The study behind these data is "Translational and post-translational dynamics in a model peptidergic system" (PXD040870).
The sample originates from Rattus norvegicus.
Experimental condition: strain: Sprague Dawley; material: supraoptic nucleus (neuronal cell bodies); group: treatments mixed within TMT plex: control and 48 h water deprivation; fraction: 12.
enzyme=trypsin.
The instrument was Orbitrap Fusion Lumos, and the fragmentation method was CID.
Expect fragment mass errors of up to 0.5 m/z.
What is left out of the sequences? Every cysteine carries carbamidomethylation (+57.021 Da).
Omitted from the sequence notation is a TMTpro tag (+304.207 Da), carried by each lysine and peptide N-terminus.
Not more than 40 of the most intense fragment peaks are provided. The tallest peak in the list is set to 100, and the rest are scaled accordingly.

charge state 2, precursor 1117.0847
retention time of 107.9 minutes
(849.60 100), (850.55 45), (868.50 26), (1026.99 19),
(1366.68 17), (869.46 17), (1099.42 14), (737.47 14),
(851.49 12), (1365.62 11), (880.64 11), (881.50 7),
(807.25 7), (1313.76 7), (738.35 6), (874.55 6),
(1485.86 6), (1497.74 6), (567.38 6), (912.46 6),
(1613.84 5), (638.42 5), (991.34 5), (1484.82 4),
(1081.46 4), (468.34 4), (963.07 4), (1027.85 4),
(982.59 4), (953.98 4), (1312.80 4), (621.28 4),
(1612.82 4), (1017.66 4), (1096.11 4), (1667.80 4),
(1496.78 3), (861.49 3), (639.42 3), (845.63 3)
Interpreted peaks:
868.50,b(5)
1026.99,b(17)(2+)
869.46,b(5) M+1
737.47,b(4)
1365.62,y(13)
738.35,b(4) M+1
874.55,y(17)-H2O(2+)
567.38,b(2)
638.42,b(3)
1484.82,b(11)
468.34,b(1)
1312.80,b(9)
621.28,y(6)
1612.82,b(12)
1496.78,y(14)
Peptide: YVAVMPPHIGDQPLTGAY - high
Modifications: only the fixed ones
Molecular formula: C97[13C]7H158N22[15N]2O28S
Calculated mass: 2232.1574 Da
Share of listed intensity explained: 31%
Backbone bonds with an ion: 9 of 17
Order taken from the database: P6-I9, G10-D11, P13-A17